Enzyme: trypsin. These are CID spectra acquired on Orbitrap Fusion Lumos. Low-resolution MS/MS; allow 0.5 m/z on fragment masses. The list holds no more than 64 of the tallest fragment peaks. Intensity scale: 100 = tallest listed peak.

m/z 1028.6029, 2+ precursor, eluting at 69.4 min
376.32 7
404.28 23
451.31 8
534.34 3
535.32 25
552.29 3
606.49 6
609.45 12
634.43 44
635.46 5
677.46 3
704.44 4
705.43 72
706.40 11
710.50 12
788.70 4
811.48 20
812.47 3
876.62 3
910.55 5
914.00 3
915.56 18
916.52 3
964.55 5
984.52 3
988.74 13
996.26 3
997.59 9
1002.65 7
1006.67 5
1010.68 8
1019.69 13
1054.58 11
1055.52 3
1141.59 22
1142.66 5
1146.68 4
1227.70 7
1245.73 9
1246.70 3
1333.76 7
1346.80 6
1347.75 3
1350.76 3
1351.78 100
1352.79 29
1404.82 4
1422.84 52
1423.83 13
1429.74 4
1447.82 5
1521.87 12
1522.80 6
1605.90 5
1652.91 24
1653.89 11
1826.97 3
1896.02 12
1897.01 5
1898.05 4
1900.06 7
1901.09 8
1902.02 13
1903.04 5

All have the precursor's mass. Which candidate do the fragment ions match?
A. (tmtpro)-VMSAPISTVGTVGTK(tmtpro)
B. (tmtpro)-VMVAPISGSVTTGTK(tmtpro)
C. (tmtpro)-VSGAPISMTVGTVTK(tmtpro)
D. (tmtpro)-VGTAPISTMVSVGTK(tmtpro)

Candidate B, (tmtpro)-VMVAPISGSVTTGTK(tmtpro). Matched b and y ion counts: 9 for A, 24 for B, 7 for C and 8 for D.

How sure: near certain, 99%
Ion assignments:
376.32: a1
404.28: b1
451.31: y1
534.34: y2-H2O
535.32: b2
552.29: y2
606.49: a3
609.45: y3
634.43: b3
635.46: b3 M+1
677.46: a4
705.43: b4
706.40: b4 M+1
710.50: y4
811.48: y5
812.47: y5 M+1
910.55: y6
915.56: b6
916.52: b6 M+1
984.52: b7-H2O
997.59: y7
1002.65: b7
1019.69: parent-H2O^2
1054.58: y8
1055.52: y8 M+1
1141.59: y9
1142.66: y9 M+1
1146.68: b9
1227.70: b10-H2O
1245.73: b10
1246.70: b10 M+1
1333.76: y11-H2O
1346.80: b11
1347.75: b11 M+1
1351.78: y11
1352.79: y11 M+1
1404.82: y12-H2O
1422.84: y12
1423.83: y12 M+1
1429.74: b12-H2O
1447.82: b12
1521.87: y13
1522.80: y13 M+1
1605.90: b14
1652.91: y14
1653.89: y14 M+1